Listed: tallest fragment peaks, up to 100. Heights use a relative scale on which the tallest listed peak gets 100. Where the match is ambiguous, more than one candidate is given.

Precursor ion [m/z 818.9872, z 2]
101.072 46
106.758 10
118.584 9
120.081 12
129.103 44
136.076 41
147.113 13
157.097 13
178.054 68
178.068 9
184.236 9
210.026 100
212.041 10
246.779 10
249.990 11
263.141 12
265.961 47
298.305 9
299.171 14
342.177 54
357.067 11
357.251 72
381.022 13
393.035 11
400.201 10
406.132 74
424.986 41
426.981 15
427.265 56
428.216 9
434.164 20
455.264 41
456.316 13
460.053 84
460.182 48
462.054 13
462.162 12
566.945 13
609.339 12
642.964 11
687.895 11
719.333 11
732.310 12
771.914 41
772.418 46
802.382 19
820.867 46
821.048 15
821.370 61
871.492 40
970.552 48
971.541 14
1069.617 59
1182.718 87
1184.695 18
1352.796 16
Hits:
* GVQGIIVVNTEGIPIK (near certain, 99%)
Organism: Homo sapiens
Peak assignments: 147.113 [y1]; 357.251 [y3]; 871.492 [y8]; 970.552 [y9]; 1069.617 [y10]; 1182.718 [y11]; 1352.796 [y13]; 157.097 [b2]; 342.177 [b4]; 455.264 [b5]; 129.103 [a2]; 427.265 [a5]; 299.171 [internal QGI]; 101.072 [Imm-Q]

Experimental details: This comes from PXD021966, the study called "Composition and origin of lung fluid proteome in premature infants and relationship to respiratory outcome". The sample derives from Homo sapiens. Experimental condition: material: tracheal aspirate; clinical group: intubated premature infant with lung injury. Proteolysis: trypsin. Spectra were recorded on Q Exactive using HCD fragmentation.